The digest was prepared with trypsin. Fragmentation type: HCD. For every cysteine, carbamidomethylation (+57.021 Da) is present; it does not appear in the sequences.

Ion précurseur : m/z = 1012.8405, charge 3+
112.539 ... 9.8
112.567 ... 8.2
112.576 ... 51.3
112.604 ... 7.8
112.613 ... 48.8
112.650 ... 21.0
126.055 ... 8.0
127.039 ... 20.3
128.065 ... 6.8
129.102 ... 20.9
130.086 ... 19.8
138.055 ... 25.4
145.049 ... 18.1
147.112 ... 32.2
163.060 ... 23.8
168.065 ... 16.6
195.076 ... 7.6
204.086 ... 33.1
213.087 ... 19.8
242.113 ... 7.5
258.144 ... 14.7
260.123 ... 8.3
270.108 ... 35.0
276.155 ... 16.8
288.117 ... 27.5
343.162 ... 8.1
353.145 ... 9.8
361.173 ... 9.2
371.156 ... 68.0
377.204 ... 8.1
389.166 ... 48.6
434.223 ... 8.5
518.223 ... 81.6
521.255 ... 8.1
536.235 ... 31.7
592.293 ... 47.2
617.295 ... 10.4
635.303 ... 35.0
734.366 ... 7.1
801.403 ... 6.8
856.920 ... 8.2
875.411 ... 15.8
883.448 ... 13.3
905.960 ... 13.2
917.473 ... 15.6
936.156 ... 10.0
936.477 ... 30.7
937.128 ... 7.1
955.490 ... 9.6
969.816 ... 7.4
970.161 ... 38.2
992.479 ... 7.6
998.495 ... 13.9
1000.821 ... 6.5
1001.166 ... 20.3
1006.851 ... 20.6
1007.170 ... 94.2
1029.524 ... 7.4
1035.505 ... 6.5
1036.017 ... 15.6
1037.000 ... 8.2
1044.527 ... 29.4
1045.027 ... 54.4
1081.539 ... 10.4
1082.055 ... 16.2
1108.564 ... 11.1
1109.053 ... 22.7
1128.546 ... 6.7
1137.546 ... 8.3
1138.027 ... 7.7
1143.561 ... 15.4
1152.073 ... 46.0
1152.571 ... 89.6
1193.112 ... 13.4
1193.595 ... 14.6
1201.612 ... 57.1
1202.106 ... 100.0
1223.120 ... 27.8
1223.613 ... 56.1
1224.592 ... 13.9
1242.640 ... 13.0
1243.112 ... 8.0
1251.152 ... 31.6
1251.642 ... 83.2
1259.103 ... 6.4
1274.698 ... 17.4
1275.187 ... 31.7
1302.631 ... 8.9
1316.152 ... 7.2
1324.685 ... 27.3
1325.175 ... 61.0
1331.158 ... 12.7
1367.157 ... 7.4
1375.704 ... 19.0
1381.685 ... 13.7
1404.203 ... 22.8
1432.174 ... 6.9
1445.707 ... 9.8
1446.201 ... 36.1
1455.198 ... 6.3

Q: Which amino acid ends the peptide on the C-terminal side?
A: Lysine [K].

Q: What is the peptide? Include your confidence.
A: (ac)-STGTFVVSQPLNYRGGARVEPADASGTEK, very high

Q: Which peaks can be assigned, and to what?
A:
  129.102 y1-H2O
  130.086 y1-NH3
  147.112 y1
  213.087 b2-H2O
  258.144 y2-H2O
  260.123 a3
  270.108 b3-H2O
  276.155 y2
  288.117 b3
  361.173 a4
  371.156 b4-H2O
  377.204 y3
  389.166 b4
  434.223 y4
  518.223 b5-H2O
  521.255 y5
  536.235 b5
  592.293 y6
  617.295 b6-H2O
  635.303 b6
  734.366 b7
  875.411 y9
  1006.851 p-H2O^3+
  1007.170 p-NH3^3+
  1035.505 y20-H2O^2+
  1036.017 y20-NH3^2+
  1044.527 y20^2+
  1045.027 y20^2+ 13C
  1081.539 b20^2+
  1108.564 y21^2+
  1143.561 y22-NH3^2+
  1152.073 y22^2+
  1152.571 y22^2+ 13C
  1193.112 y23-NH3^2+
  1201.612 y23^2+
  1202.106 y23^2+ 13C
  1223.120 b23^2+
  1223.613 b23^2+ 13C
  1242.640 y24-NH3^2+
  1251.152 y24^2+
  1316.152 y25-NH3^2+
  1324.685 y25^2+
  1325.175 y25^2+ 13C
  1445.707 b28^2+

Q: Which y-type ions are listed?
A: y1, y2, y3, y4, y5, y6, y9, y20, y21, y22, y23, y24 and y25.

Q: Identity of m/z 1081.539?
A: Peak m/z 1081.539 -> b20^2+: the first 20 residues (STGTFVVSQPLNYRGGARVE), charge 2+.

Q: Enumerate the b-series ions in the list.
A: b3, b4, b5, b6, b7, b20, b23 and b28.

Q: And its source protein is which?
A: 4-trimethylaminobutyraldehyde dehydrogenase (ALDH9A1, P49189), residues 2 to 30.